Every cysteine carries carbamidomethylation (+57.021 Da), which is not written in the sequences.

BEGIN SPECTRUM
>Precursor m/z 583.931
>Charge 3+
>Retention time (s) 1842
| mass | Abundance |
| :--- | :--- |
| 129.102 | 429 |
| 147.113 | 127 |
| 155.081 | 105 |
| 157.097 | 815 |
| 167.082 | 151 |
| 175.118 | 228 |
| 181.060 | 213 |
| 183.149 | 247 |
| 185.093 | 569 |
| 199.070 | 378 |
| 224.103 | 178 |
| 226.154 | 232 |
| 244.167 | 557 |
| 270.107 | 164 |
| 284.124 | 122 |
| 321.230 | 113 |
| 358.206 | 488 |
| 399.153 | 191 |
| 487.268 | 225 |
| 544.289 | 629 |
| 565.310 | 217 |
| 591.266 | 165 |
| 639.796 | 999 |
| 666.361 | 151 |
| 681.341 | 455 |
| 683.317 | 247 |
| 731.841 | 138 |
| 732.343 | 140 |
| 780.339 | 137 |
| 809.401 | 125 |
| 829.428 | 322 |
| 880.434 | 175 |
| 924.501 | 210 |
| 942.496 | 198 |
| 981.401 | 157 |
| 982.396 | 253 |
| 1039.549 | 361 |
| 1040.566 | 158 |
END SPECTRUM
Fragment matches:
m/z 175.118: y1
m/z 199.070: b2-H2O
m/z 270.107: b3-H2O
m/z 284.124: internal PGE
m/z 399.153: internal PGED
m/z 487.268: y4
m/z 544.289: y5
m/z 591.266: y11^2
m/z 639.796: y12^2
m/z 681.341: y6
m/z 683.317: y13^2
m/z 731.841: y14^2
m/z 732.343: y14^2+i
m/z 809.401: y7
m/z 880.434: y8
Putative peptide: ESAPSPGEDAQHGPQSR, probability 99%
Elemental formula: C70H108N24O29
Calculated mass: 1748.7714 Da
Matched intensity: 41%
Bonds covered: 10 of 16
Neutral mass: 1748.771 Da

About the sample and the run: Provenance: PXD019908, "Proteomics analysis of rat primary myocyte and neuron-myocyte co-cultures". Source species: Rattus norvegicus. Digestion was done with trypsin. For these measurements the instrument was Q Exactive.